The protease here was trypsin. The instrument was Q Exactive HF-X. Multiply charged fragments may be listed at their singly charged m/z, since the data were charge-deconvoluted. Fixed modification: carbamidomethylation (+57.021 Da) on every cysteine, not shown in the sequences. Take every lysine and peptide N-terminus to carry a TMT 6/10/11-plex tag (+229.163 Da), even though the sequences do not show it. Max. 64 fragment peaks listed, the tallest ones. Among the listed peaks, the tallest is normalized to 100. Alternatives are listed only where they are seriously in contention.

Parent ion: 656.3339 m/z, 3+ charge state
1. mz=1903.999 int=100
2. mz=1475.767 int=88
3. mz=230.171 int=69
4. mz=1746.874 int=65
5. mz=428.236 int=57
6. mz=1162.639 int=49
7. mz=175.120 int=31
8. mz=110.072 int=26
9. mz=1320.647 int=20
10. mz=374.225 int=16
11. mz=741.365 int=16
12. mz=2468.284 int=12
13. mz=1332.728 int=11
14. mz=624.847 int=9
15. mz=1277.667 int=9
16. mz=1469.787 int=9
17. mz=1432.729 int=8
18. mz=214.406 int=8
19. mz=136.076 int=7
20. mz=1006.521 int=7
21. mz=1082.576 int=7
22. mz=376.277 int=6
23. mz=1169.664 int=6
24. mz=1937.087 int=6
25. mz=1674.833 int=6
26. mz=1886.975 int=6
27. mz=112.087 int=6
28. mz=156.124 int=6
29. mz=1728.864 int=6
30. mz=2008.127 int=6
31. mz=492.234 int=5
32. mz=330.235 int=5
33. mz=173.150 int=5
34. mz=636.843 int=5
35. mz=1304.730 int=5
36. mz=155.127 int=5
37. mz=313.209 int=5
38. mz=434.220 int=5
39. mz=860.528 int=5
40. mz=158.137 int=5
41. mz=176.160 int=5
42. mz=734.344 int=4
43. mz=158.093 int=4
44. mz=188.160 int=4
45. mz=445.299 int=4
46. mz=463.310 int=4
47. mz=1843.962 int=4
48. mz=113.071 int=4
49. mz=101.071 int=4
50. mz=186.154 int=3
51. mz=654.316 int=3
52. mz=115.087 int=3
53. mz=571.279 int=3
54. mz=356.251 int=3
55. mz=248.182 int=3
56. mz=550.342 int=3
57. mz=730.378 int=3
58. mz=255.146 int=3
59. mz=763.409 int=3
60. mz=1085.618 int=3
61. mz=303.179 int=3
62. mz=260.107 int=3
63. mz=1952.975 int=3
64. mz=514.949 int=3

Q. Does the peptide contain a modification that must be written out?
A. Yes. Modification list: oxidation on M1.

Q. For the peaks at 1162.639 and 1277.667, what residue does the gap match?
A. The gap equals 115.028 and corresponds to aspartate (D), which has a residue mass of 115.027.

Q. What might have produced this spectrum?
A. M(ox)DPTDAKYHMQR
Chance of being right: 99%

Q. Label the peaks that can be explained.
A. 101.071: imm Q, 110.072: imm H, 112.087: imm R-17, 136.076: imm Y, 158.093: y1-17, 175.120: y1, 230.171: intact tag, 303.179: y2, 428.236: b2-64, 434.220: y3, 492.234: b2, 571.279: y4, 734.344: y5, 741.365: b5-64, 1162.639: y7, 1169.664: b7-64, 1277.667: y8, 1332.728: b8-64, 1469.787: b9-64, 1475.767: y10

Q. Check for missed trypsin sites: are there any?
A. missed=1; after K7.

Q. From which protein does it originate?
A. Hsp90 co-chaperone Cdc37 (CDC37, Q16543), residues 324 to 335.

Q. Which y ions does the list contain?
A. y1, y2, y3, y4, y5, y7, y8 and y10.

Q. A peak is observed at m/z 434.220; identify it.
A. The ion y3 gives the peak at m/z 434.220; it corresponds to the last 3 residues (MQR), charge 1+.